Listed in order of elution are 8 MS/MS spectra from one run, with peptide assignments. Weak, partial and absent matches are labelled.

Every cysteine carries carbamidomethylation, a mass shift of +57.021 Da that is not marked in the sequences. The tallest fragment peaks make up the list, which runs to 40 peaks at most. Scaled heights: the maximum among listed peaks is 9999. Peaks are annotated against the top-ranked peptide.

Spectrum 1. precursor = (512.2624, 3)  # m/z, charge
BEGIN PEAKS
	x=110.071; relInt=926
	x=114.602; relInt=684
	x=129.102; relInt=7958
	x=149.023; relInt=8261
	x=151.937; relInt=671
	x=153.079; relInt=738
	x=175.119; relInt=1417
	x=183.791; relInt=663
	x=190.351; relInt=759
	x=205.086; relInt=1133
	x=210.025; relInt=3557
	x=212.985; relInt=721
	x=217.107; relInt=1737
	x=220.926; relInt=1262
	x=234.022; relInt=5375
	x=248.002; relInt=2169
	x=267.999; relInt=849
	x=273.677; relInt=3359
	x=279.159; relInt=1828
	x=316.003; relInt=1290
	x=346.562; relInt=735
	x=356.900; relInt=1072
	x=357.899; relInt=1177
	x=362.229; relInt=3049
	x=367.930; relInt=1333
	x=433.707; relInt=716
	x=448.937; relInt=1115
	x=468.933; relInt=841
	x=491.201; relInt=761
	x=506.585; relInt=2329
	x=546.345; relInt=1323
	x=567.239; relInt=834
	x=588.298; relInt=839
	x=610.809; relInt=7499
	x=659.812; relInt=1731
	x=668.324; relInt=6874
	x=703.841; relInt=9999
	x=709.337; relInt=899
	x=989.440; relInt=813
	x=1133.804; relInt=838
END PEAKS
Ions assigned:
y1	175.119
y4	546.345
y4 2+	273.677
y10 2+	610.809
y11 2+	668.324
y12 2+	703.841
b9	989.440
y11-NH3 2+	659.812
parent-NH3 3+	506.585
Interpretation: KADGYNQPDSKRR
Chance of being right: 0.90
Intensity explained: 39%; Precursor neutral mass: 1533.765 Da

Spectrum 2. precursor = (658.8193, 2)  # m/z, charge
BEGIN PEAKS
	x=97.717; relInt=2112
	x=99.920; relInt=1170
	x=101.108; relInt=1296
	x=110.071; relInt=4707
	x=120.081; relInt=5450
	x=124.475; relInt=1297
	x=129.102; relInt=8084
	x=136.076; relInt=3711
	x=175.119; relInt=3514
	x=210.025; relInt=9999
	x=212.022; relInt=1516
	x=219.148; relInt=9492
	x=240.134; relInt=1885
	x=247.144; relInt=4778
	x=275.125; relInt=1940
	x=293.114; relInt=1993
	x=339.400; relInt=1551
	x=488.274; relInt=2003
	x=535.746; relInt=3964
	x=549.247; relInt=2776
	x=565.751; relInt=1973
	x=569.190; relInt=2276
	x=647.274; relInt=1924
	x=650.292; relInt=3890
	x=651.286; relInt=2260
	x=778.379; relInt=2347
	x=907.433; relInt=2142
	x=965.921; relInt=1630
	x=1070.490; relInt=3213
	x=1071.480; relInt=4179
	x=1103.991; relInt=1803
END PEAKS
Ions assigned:
y5	549.247
y5 2+	275.125
y6	650.292
y7	778.379
y8	907.433
y9	1070.490
y9 2+	535.746
b2	247.144
y1-H2O	129.102
a2	219.148
internal-YE	293.114
K immonium	101.108
F immonium	120.081
Y immonium	136.076
Interpretation: FVYEKTGGCQK
Chance of being right: 0.99
Intensity explained: 55%; Precursor neutral mass: 1315.624 Da

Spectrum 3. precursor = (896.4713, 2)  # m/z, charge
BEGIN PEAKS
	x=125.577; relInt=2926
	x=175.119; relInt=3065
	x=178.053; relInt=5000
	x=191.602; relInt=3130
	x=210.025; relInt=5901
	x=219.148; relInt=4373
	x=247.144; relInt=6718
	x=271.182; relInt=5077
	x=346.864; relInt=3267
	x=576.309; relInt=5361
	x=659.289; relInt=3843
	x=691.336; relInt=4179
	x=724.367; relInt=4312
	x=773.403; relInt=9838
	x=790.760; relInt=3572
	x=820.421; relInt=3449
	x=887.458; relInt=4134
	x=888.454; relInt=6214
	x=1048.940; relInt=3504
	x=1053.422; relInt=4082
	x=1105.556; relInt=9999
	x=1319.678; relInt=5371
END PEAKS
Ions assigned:
y1	175.119
y5	576.309
y6	691.336
y10	1105.556
y14 2+	773.403
b2	247.144
a2	219.148
parent-H2O 2+	887.458
Interpretation: FVVQNVSAQKDGEKSR
Chance of being right: 0.90
Intensity explained: 44%; Precursor neutral mass: 1790.928 Da

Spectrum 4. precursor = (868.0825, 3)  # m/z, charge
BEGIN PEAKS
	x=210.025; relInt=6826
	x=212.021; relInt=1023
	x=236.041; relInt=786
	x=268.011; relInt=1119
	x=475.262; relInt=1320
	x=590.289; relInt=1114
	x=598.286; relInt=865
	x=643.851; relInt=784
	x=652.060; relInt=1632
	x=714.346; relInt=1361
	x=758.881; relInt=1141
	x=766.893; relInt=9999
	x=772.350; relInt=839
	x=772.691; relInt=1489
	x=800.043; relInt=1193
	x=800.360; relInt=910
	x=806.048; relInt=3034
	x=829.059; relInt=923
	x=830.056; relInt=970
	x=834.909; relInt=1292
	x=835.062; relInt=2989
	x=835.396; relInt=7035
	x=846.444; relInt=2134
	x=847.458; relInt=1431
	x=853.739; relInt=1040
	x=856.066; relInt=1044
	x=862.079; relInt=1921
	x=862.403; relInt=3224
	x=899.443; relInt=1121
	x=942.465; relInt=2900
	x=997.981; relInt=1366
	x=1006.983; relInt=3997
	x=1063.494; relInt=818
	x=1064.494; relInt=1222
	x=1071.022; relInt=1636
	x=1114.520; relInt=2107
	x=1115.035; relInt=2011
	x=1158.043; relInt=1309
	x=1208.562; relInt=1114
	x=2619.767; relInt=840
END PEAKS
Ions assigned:
y5	475.262
y15 2+	834.909
y17 2+	942.465
y19 2+	1071.022
y20 2+	1114.520
y21 2+	1158.043
y22 2+	1208.562
y22 3+	806.048
y23 3+	835.062
b6	590.289
b18 2+	1006.983
b19 2+	1064.494
b18-H2O 2+	997.981
parent-H2O 3+	862.079
parent-NH3 3+	862.403
y23 3+ M+1	835.396
Interpretation: VSTSSQESKTTNVRQTYDDGAATR
Chance of being right: 0.90
Intensity explained: 47%; Protein: Zinc finger CCCH domain-containing protein 14 (ZC3H14, Q6PJT7); Position in protein: 131-154; Precursor neutral mass: 2601.226 Da

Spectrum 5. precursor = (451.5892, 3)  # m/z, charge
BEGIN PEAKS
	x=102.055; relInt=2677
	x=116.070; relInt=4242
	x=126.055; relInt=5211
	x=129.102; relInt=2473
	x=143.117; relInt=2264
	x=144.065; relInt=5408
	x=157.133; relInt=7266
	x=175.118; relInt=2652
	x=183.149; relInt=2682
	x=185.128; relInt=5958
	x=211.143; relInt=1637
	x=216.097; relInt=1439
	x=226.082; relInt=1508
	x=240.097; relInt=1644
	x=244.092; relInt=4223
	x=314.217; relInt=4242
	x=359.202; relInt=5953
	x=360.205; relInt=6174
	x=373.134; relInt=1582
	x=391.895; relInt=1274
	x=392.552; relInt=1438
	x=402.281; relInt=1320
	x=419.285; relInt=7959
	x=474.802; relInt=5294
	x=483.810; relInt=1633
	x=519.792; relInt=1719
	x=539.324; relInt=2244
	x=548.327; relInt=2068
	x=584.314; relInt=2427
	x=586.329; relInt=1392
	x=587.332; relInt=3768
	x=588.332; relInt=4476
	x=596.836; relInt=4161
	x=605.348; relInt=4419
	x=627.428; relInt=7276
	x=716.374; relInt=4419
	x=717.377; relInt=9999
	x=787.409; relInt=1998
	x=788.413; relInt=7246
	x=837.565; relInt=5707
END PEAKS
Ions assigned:
y1	175.118
y3	402.281
y5	627.428
y5 2+	314.217
y7	837.565
y7 2+	419.285
y8 2+	483.810
y9 2+	548.327
y10 2+	605.348
b1	144.065
y8-H2O 2+	474.802
y9-H2O 2+	539.324
y10-NH3 2+	596.836
b2-H2O	240.097
a1	116.070
internal-NEE	373.134
E immonium	102.055
Interpretation: [+42.0106]-TNEEPLPKKVR
Chance of being right: 0.99
Intensity explained: 43%; Precursor neutral mass: 1351.746 Da

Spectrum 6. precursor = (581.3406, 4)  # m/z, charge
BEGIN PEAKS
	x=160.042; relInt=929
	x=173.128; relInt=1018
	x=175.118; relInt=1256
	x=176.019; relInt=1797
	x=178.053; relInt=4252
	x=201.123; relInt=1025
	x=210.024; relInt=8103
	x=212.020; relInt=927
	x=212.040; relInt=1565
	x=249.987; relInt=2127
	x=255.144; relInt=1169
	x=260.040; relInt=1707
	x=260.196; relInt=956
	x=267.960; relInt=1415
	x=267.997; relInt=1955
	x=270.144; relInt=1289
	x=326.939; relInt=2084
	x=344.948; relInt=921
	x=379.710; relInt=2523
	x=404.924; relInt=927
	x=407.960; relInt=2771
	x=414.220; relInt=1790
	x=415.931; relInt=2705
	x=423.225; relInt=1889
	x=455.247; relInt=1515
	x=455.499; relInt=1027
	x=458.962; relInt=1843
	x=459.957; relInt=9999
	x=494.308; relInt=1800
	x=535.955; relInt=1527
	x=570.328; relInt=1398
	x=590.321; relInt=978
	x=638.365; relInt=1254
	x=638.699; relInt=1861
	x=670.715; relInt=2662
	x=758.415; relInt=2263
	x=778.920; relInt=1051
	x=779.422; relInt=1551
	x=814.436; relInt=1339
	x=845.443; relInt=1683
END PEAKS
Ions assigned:
y16 3+	638.365
y17 3+	670.715
y16 3+ M+1	638.699
Interpretation: ALKPPPIKLYRETNEPVKTK
Chance of being right: 0.60
Lower-ranked matches: something unlisted [0.40]
Precursor neutral mass: 2321.333 Da

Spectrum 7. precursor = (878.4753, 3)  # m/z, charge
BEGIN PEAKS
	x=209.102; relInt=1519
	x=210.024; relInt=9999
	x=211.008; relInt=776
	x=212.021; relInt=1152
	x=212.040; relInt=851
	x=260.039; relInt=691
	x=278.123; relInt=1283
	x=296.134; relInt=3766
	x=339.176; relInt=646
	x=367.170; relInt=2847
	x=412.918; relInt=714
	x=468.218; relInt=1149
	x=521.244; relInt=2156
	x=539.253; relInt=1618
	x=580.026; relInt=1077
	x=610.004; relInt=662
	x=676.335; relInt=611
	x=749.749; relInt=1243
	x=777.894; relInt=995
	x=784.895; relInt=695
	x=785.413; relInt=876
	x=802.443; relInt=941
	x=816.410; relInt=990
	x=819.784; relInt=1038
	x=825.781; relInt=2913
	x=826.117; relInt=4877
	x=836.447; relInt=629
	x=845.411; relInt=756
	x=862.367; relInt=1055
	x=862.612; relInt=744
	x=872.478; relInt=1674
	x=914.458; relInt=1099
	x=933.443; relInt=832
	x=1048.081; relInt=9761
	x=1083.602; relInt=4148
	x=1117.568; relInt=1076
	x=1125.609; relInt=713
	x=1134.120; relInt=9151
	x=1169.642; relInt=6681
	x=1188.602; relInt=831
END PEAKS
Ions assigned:
y8	802.443
y18 2+	836.447
y22 2+	1048.081
y23 2+	1083.602
y24 2+	1134.120
y25 2+	1169.642
y26 3+	825.781
b3	296.134
b4	367.170
b5	468.218
b6	539.253
y8-NH3	785.413
y24-NH3 2+	1125.609
b3-H2O	278.123
b6-H2O	521.244
a4	339.176
parent-H2O 3+	872.478
internal-AH	209.102
y26 3+ M+1	826.117
Interpretation: SAHATAPVNIAGSRTAAALAPASLTSAR
Chance of being right: 0.60
Lower-ranked matches: something unlisted [0.40]
Precursor neutral mass: 2632.404 Da

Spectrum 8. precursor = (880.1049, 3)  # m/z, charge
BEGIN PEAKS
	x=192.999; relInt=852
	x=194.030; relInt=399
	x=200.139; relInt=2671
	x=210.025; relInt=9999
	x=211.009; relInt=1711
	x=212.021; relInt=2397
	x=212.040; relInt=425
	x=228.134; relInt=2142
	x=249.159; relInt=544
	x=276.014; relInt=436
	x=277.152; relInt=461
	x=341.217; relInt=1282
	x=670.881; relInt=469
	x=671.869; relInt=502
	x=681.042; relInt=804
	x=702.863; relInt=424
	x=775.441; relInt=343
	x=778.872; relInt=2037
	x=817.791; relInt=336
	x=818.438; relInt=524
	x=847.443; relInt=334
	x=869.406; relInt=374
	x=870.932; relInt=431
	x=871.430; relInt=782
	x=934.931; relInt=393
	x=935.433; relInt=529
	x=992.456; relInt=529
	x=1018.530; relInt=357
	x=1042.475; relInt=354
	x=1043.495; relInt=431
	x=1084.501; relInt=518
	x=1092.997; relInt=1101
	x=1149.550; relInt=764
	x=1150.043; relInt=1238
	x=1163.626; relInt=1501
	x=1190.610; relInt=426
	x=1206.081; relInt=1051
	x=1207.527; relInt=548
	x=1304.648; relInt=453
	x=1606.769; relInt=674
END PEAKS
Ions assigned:
y7	775.441
y9	1018.530
y11	1190.610
y12	1304.648
y15	1606.769
y16 2+	869.406
y17 2+	934.931
y19 2+	1042.475
y20 2+	1092.997
y21 2+	1149.550
y22 2+	1206.081
b2	228.134
b3	341.217
a2	200.139
y17 2+ M+1	935.433
y21 2+ M+1	1150.043
Interpretation: NILITTNMMSSQNTANESSNALKR
Chance of being right: 0.90
Intensity explained: 34%; Protein: Transcription initiation factor TFIID subunit 9 (TAF9, Q16594); Position in protein: 223-246; Precursor neutral mass: 2637.293 Da

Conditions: Species in the dataset: Homo sapiens and Mus musculus. Enzymatic digestion was performed using trypsin. The experiment used Q Exactive as its mass spectrometer.